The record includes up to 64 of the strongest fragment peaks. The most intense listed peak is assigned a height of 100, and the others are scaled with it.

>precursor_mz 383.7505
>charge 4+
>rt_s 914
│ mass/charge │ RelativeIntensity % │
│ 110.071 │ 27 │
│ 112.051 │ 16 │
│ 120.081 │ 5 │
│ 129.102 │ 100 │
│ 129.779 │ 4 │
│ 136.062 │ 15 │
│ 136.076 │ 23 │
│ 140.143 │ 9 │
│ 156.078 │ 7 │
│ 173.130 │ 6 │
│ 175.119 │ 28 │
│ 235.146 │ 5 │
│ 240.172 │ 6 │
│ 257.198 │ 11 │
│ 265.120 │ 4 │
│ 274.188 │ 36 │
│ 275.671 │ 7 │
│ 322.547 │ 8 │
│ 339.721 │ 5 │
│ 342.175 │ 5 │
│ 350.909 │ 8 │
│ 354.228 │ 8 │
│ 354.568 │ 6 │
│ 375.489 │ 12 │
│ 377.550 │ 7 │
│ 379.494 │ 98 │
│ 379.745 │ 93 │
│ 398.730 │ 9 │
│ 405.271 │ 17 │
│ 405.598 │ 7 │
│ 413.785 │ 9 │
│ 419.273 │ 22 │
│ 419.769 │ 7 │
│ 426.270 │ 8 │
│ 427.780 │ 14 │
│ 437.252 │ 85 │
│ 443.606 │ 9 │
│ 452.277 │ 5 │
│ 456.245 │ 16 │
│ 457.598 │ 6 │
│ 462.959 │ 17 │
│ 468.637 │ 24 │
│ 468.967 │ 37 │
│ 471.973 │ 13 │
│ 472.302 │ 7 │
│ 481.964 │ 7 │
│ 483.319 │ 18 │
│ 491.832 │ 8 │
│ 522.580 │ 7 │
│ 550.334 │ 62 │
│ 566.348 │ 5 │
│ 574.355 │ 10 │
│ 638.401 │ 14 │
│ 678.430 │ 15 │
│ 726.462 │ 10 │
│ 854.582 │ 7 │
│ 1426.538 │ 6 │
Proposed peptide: KKKKNNIKLYVR
Estimated confidence: 99%
Modifications: none; Formula: C70H126N22O16; Precursor error: +0.4 ppm; Matched intensity: 69%; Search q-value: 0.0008; Measured neutral mass: 1530.973 Da
What each peak is: {"129.102": "b2²⁺", "379.494": "parent-NH3⁴⁺", "379.745": "parent-NH3⁴⁺ M+1", "437.252": "y3", "550.334": "y4", "468.967": "y11³⁺ M+1", "274.188": "y2", "175.119": "y1", "468.637": "y11³⁺", "136.076": "imm(Y)", "419.273": "b7-NH3²⁺", "483.319": "b8-NH3²⁺", "678.430": "y5", "638.401": "y10²⁺", "427.780": "b7²⁺", "257.198": "b2", "574.355": "y9²⁺", "491.832": "b8²⁺", "275.671": "y4²⁺", "240.172": "b2-NH3", "339.721": "y5²⁺"}

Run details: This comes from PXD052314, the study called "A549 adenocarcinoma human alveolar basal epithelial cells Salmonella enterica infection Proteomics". The study's record names Escherichia coli and Homo sapiens. Experimental condition: strain: A549; material: cells. The peptides under study were measured in the absence of a protease digestion step. These are HCD spectra acquired on Orbitrap Exploris 480.